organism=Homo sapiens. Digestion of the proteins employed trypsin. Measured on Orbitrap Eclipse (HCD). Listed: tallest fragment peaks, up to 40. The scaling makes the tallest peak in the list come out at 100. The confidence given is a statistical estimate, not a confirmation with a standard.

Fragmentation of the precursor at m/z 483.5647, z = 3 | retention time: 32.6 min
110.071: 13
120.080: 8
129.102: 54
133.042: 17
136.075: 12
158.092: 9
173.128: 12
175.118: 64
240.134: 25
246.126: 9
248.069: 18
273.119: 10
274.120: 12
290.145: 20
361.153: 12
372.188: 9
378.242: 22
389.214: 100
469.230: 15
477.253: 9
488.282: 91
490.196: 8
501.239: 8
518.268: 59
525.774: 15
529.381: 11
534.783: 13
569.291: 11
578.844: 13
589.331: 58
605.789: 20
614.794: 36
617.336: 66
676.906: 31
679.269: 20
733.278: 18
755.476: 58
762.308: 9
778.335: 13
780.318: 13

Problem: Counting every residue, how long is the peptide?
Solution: It has 12 residues.

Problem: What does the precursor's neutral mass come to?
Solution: Neutral mass: 1447.672 Da; formula: (m/z − 1.00728) × 3.

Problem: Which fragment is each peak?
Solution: 175.118 is y1; 518.268 is y4; 617.336 is y5; 248.069 is b2; 361.153 is b3; 490.196 is b4; 733.278 is b6; 158.092 is y1-NH3; 501.239 is y4-NH3; 133.042 is immonium C(cam)

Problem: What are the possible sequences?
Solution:
1. SC(cam)IEQDVVNQTR (very strong)

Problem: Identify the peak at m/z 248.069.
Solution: m/z 248.069 = b2; the first 2 residues (SC), charge 1+.